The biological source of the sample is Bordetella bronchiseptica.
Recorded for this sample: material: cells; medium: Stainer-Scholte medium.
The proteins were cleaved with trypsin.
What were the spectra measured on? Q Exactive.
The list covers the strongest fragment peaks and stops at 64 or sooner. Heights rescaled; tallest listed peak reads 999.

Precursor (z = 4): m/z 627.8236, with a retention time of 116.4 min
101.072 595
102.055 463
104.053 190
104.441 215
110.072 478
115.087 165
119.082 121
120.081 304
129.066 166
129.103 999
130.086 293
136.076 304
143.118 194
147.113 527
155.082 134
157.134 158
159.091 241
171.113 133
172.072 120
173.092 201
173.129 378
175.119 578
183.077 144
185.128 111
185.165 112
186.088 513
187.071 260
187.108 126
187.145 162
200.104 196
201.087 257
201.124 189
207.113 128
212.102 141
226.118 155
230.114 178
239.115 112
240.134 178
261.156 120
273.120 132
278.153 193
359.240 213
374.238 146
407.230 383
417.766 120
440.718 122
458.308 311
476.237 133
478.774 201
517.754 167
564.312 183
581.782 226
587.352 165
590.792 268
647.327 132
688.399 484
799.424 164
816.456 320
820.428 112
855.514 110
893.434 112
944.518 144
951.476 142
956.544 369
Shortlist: {"LREHDGATATQLAEAQQTEVALR": "very strong, 99%"}
Chemical formula: C104H174N34O38
Monoisotopic mass: 2507.2728 Da
Error: -3.0 ppm
Intensity explained: 36%
Cleavages seen: 11 of 22
Protein's organism: Bordetella bronchiseptica
Precursor neutral mass: 2507.265 Da
Residues whose order the peaks leave open: L1-T8, T10-Q11, A13-A15, A21-L22
Matched peaks:
101.072 595 <immonium Q>
102.055 463 <immonium E>
104.053 190 <?>
104.441 215 <?>
110.072 478 <immonium H>
115.087 165 <?>
119.082 121 <?>
120.081 304 <?>
129.066 166 <?>
129.103 999 <?>
130.086 293 <?>
136.076 304 <?>
143.118 194 <?>
147.113 527 <?>
155.082 134 <?>
157.134 158 <?>
159.091 241 <?>
171.113 133 <?>
172.072 120 <?>
173.092 201 <?>
173.129 378 <?>
175.119 578 <y1>
183.077 144 <?>
185.128 111 <?>
185.165 112 <?>
186.088 513 <?>
187.071 260 <?>
187.108 126 <?>
187.145 162 <?>
200.104 196 <?>
201.087 257 <?>
201.124 189 <?>
207.113 128 <?>
212.102 141 <internal-GAT-H2O>
226.118 155 <?>
230.114 178 <internal-GAT>
239.115 112 <?>
240.134 178 <?>
261.156 120 <?>
273.120 132 <?>
278.153 193 <?>
359.240 213 <y3>
374.238 146 <?>
407.230 383 <?>
417.766 120 <?>
440.718 122 <b8++>
458.308 311 <y4>
476.237 133 <b9++>
478.774 201 <?>
517.754 167 <b10-H2O++>
564.312 183 <?>
581.782 226 <b11-H2O++>
587.352 165 <y5>
590.792 268 <b11++>
647.327 132 <b12++>
688.399 484 <y6>
799.424 164 <y7-NH3>
816.456 320 <y7>
820.428 112 <?>
855.514 110 <?>
893.434 112 <?>
944.518 144 <y8>
951.476 142 <b9>
956.544 369 <?>